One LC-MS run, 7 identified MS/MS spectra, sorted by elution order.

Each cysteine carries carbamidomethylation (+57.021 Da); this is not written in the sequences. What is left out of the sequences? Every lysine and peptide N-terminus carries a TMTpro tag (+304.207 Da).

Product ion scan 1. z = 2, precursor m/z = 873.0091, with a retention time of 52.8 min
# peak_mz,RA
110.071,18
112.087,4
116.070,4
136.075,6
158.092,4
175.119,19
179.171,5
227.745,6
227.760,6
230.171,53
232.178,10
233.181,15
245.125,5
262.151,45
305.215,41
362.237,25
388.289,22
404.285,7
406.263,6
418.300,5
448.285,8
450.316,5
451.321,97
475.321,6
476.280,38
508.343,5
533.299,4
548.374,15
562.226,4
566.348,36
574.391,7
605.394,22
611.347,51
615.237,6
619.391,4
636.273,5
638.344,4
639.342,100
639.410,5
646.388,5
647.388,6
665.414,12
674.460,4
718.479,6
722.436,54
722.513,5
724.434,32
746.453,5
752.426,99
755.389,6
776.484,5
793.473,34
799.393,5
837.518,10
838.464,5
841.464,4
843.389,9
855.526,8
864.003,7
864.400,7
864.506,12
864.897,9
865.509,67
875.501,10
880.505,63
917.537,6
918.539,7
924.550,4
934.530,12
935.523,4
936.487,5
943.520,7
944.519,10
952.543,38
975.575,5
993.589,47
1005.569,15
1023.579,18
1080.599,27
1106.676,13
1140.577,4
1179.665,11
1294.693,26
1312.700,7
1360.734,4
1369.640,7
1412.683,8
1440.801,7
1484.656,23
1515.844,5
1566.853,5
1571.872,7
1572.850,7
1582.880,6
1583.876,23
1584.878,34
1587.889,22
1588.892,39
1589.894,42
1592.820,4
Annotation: 451.321 (y1), 566.348 (y2), 665.414 (y3), 722.436 (y4), 793.473 (y5), 880.505 (y6), 993.589 (y7), 1106.676 (y8), 362.237 (b1), 476.280 (b2), 639.342 (b3), 752.426 (b4), 865.509 (b5), 952.543 (b6), 1023.579 (b7), 1080.599 (b8), 1179.665 (b9), 1294.693 (b10), 975.575 (y7-H2O), 934.530 (b6-H2O), 935.523 (b6-NH3), 1005.569 (b7-H2O), 448.285 (a2), 611.347 (a3), 724.434 (a4), 837.518 (a5), 924.550 (a6), 864.003 (parent-H2O++), 136.075 (imm Y), 305.215 (intact tag), 864.506 (parent-H2O++ 13C)
Top candidate: GNYILSAGVDK (secure)
Mass error: +1.2 ppm

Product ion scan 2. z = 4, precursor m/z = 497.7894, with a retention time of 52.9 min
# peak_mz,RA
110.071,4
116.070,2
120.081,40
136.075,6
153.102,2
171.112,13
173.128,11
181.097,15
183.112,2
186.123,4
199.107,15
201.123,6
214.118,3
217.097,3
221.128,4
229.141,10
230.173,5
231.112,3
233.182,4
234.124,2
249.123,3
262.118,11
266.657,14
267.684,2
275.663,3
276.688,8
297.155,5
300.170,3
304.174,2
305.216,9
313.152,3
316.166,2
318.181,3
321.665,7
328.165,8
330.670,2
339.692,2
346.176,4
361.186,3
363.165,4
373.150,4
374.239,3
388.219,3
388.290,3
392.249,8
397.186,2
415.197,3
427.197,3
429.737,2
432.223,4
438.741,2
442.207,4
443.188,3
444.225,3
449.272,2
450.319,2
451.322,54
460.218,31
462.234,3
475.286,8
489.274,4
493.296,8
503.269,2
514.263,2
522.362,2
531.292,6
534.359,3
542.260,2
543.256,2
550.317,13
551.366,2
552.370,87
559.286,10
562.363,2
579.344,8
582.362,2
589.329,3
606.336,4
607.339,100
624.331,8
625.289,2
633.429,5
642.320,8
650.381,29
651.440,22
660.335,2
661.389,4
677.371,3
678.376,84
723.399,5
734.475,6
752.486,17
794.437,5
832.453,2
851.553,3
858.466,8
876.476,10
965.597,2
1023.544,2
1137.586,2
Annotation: 451.322 (y1), 552.370 (y2), 276.688 (y2++), 651.440 (y3), 752.486 (y4), 851.553 (y5), 965.597 (y6), 392.249 (b1), 493.296 (b2), 550.317 (b3), 607.339 (b4), 678.376 (b5), 876.476 (b7), 1023.544 (b8), 1137.586 (b9), 534.359 (y2-H2O), 267.684 (y2-H2O++), 633.429 (y3-H2O), 734.475 (y4-H2O), 475.286 (b2-H2O), 589.329 (b4-H2O), 858.466 (b7-H2O), 579.344 (a4), 650.381 (a5), 171.112 (int PT-CO), 173.128 (int VT-CO), 181.097 (int PT-H2O), 183.112 (int VT-H2O), 186.123 (int NV-CO), 199.107 (int PT), 201.123 (int VT), 214.118 (int NV), 221.128 (int TF-CO), 231.112 (int TF-H2O), 234.124 (int FN-CO), 249.123 (int TF), 262.118 (int FN), 328.165 (int PTF-H2O), 346.176 (int PTF), 361.186 (int FNV), 363.165 (int TFN), 460.218 (int PTFN), 462.234 (int TFNV), 559.286 (int PTFNV), 660.335 (int PTFNVT), 120.081 (imm F), 305.216 (intact tag)
Top candidate: STGGAPTFNVTVTK (secure)
Mass error: +2.5 ppm

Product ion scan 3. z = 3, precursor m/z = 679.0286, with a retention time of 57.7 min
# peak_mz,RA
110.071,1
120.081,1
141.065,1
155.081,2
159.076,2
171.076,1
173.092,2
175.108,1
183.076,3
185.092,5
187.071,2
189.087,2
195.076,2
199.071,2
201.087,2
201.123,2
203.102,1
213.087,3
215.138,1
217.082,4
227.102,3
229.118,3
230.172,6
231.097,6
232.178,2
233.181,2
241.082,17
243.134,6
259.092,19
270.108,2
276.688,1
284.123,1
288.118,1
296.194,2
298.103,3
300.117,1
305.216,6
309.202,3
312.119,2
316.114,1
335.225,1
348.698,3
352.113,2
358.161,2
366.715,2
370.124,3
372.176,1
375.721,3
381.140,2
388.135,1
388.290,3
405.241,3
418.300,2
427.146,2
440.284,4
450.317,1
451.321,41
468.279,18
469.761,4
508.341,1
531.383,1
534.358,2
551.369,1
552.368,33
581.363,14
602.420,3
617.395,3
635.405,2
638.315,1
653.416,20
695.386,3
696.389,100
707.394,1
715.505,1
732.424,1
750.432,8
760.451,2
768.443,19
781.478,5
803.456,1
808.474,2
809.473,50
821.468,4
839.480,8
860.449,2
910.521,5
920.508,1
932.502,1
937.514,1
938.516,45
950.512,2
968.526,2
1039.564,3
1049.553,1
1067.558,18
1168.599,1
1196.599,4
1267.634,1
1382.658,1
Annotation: 451.321 (y1), 552.368 (y2), 276.688 (y2++), 653.416 (y3), 768.443 (y4), 839.480 (y5), 968.526 (y6), 468.279 (b1), 581.363 (b2), 696.389 (b3), 809.473 (b4), 938.516 (b5), 1067.558 (b6), 1196.599 (b7), 1267.634 (b8), 1382.658 (b9), 534.358 (y2-H2O), 635.405 (y3-H2O), 750.432 (y4-H2O), 375.721 (y4-H2O++), 821.468 (y5-H2O), 950.512 (y6-H2O), 920.508 (b5-H2O), 1049.553 (b6-H2O), 440.284 (a1), 781.478 (a4), 910.521 (a5), 1039.564 (a6), 1168.599 (a7), 159.076 (int AD-CO), 173.092 (int EA-CO), 175.108 (int TT-CO), 183.076 (int EA-H2O), 185.092 (int TT-H2O), 187.071 (int AD), 189.087 (int DT-CO), 199.071 (int DT-H2O), 201.087 (int EA), 201.123 (int LD-CO), 203.102 (int TT), 215.138 (int LE-CO), 217.082 (int DT), 229.118 (int LD), 231.097 (int EE-CO), 241.082 (int EE-H2O), 243.134 (int LE), 259.092 (int EE), 270.108 (int ADT-H2O), 288.118 (int ADT), 298.103 (int EAD-H2O), 316.114 (int EAD), 358.161 (int DLE), 370.124 (int EEE-H2O), 372.176 (int LEE), 388.135 (int EEE), 305.216 (intact tag)
Top candidate: YLDLEEEADTTK (secure)
Mass error: -0.7 ppm

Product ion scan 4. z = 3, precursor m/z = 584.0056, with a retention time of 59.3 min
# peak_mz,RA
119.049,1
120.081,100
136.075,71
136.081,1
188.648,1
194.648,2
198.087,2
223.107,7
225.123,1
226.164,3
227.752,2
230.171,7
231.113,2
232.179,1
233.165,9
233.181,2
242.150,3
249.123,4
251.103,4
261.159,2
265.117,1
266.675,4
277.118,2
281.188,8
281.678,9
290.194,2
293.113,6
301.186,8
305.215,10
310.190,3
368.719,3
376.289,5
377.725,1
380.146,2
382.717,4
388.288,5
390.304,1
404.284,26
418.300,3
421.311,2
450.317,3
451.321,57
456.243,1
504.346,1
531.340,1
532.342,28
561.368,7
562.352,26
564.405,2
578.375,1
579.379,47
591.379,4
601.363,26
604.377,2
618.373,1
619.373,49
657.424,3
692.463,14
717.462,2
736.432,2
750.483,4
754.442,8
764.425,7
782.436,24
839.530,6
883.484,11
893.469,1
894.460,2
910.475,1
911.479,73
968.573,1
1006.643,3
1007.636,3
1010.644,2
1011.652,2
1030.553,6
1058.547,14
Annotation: 451.321 (y1), 226.164 (y1++), 579.379 (y2), 290.194 (y2++), 692.463 (y3), 839.530 (y4), 968.573 (y5), 404.284 (b1), 532.342 (b2), 619.373 (b3), 782.436 (b4), 911.479 (b5), 1058.547 (b6), 561.368 (y2-H2O), 562.352 (y2-NH3), 281.678 (y2-NH3++), 601.363 (b3-H2O), 764.425 (b4-H2O), 893.469 (b5-H2O), 894.460 (b5-NH3), 376.289 (a1), 504.346 (a2), 591.379 (a3), 754.442 (a4), 883.484 (a5), 1030.553 (a6), 223.107 (int SY-CO), 233.165 (int FL-CO), 242.150 (int LQ), 249.123 (int EF-CO), 251.103 (int SY), 261.159 (int FL), 265.117 (int YE-CO), 277.118 (int EF), 293.113 (int YE), 380.146 (int SYE), 120.081 (imm F), 136.075 (imm Y), 305.215 (intact tag)
Top candidate: VQSYEFLQK (secure)
Mass error: -0.5 ppm

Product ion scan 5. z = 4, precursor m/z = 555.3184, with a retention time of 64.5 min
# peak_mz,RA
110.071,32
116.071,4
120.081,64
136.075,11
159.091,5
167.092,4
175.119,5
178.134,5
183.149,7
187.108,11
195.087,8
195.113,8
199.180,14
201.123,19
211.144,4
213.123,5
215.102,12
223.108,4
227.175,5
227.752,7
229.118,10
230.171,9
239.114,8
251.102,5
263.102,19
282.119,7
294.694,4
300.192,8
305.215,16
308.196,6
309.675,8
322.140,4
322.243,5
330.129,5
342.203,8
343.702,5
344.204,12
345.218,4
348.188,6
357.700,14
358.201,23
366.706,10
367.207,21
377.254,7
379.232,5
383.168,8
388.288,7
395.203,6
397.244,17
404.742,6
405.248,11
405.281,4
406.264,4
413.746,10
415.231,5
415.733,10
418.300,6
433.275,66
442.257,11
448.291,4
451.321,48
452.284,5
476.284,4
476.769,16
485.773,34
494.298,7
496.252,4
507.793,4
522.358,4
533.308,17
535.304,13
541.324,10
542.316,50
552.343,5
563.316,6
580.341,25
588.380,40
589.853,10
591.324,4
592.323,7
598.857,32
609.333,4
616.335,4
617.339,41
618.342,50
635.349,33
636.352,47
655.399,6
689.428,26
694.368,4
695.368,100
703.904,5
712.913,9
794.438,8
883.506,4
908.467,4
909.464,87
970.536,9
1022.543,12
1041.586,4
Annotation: 451.321 (y1), 588.380 (y2), 294.694 (y2++), 689.428 (y3), 345.218 (y3++), 413.746 (y4++), 883.506 (y5), 442.257 (y5++), 970.536 (y6), 485.773 (y6++), 542.316 (y7++), 598.857 (y8++), 655.399 (y9++), 712.913 (y10++), 433.275 (b1), 580.341 (b2), 695.368 (b3), 794.438 (b4), 909.464 (b5), 1022.543 (b6), 404.742 (y4-H2O++), 476.769 (y6-H2O++), 533.308 (y7-H2O++), 589.853 (y8-H2O++), 703.904 (y10-H2O++), 563.316 (b2-NH3), 405.281 (a1), 552.343 (a2), 167.092 (int GH-CO), 187.108 (int DV-CO), 195.087 (int GH), 199.180 (int IL-CO), 201.123 (int IS), 215.102 (int DV), 227.175 (int IL), 229.118 (int DI), 239.114 (int HT), 263.102 (int FD), 282.119 (int SGH), 330.129 (int DVD), 342.203 (int DIL), 383.168 (int SGHT), 395.203 (int ISGH), 110.071 (imm H), 120.081 (imm F), 305.215 (intact tag)
Top candidate: QFDVDILISGHTHK (secure)
Mass error: +1.9 ppm

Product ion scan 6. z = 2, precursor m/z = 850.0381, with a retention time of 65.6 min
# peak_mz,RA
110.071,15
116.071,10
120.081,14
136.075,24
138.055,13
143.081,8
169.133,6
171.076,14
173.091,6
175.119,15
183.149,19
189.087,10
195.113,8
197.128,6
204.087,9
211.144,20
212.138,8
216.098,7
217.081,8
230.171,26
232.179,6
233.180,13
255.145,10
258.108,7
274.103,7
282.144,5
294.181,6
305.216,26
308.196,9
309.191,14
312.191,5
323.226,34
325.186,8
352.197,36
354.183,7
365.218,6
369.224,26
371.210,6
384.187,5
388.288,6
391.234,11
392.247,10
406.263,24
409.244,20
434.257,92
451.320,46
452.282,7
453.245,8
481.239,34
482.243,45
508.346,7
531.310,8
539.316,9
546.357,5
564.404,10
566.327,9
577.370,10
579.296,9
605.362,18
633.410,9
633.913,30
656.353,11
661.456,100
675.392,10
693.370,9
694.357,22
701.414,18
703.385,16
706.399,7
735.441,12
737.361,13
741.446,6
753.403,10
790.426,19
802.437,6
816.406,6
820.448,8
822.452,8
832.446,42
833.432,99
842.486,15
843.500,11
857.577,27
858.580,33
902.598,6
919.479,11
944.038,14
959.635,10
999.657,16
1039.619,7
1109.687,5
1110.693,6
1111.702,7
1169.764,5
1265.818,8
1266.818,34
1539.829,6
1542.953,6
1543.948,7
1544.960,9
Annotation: 451.320 (y1), 564.404 (y2), 661.456 (y3), 857.577 (y5), 1265.818 (y9), 633.410 (y9++), 434.257 (b1), 531.310 (b2), 741.446 (b4), 406.263 (a1), 294.181 (int PVP), 308.196 (int PPL), 312.191 (int PLT), 409.244 (int PPLT), 605.362 (int PPLTPV), 305.216 (intact tag)
Top candidate: EPPLTPVPLK (secure)
Mass error: +2.3 ppm

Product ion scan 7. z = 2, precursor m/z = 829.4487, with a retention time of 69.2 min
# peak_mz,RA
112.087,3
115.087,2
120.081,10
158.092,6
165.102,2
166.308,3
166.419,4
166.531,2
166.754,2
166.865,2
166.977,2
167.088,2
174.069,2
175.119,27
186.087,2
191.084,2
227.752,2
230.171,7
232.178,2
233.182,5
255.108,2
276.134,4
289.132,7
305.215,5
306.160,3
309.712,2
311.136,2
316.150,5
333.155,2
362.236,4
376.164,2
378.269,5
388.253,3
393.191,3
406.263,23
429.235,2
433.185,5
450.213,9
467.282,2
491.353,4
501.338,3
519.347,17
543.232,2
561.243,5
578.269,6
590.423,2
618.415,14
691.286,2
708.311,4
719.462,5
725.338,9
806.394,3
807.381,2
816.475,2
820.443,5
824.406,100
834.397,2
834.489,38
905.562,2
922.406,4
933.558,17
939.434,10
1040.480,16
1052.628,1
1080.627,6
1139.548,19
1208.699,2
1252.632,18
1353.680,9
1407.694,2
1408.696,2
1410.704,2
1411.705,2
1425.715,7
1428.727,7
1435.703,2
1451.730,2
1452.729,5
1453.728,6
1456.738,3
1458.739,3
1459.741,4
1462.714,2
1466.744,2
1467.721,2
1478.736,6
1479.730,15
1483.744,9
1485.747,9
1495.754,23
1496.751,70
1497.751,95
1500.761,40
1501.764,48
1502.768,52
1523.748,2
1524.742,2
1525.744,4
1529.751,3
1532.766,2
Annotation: 175.119 (y1), 306.160 (y2), 393.191 (y3), 450.213 (y4), 578.269 (y5), 725.338 (y6), 824.406 (y7), 939.434 (y8), 1040.480 (y9), 1139.548 (y10), 1252.632 (y11), 406.263 (b1), 519.347 (b2), 618.415 (b3), 719.462 (b4), 834.489 (b5), 933.558 (b6), 1080.627 (b7), 158.092 (y1-NH3), 289.132 (y2-NH3), 376.164 (y3-NH3), 433.185 (y4-NH3), 561.243 (y5-NH3), 708.311 (y6-NH3), 806.394 (y7-H2O), 807.381 (y7-NH3), 922.406 (y8-NH3), 501.338 (b2-H2O), 816.475 (b5-H2O), 1466.744 (b11-NH3), 378.269 (a1), 491.353 (a2), 590.423 (a3), 905.562 (a6), 1052.628 (a7), 820.443 (parent-H2O++), 186.087 (int QG), 276.134 (int FQ), 316.150 (int VTD), 333.155 (int FQG), 429.235 (int IVTD), 112.087 (imm R-NH3), 120.081 (imm F), 305.215 (intact tag)
Top candidate: TIVTDVFQGSMR (secure)
Mass error: -0.1 ppm

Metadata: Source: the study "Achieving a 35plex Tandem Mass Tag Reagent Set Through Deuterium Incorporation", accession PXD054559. Taxon: Homo sapiens. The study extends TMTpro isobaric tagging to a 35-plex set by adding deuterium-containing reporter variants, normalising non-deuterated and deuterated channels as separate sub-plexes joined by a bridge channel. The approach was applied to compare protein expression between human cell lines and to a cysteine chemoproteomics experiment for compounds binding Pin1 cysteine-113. Experimental condition: material: cells. The digestion used trypsin. Precursor fragmentation: HCD.